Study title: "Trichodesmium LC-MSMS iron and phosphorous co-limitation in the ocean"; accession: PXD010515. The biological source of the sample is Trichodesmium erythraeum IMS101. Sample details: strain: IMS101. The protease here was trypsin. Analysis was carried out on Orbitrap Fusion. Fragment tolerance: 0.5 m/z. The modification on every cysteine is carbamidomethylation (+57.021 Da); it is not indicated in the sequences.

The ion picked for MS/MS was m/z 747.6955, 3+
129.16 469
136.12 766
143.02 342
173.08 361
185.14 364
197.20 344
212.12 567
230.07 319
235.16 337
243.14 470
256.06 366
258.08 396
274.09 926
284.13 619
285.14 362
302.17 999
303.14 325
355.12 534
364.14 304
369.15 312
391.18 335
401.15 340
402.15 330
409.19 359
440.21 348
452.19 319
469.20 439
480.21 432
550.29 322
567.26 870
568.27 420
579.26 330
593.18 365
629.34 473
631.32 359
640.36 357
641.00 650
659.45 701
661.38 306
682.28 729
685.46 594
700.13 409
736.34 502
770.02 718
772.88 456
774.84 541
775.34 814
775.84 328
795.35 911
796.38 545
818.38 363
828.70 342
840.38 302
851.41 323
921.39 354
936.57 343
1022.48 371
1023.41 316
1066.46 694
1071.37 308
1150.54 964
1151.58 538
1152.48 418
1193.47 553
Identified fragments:
m/z 480.21: y4+
m/z 593.18: y5+ +I
m/z 851.41: y7+ +EE
m/z 1066.46: y9+ +TN
m/z 775.34: y14++
m/z 921.39: y16++ +YE
m/z 302.17: b2+ +DW
m/z 401.15: b3+ +V
m/z 274.09: a2+
m/z 136.12: imm Y
Leading candidate: DWVYEPSAKVTNEEIGFEK
Match confidence: strong
Chemical formula: C102H149N23O34
Theoretical neutral mass: 2240.0637 Da
Mass error: +0.4 ppm
Share of listed intensity explained: 20%
Organism: Trichodesmium erythraeum
Precursor neutral mass: 2240.065 Da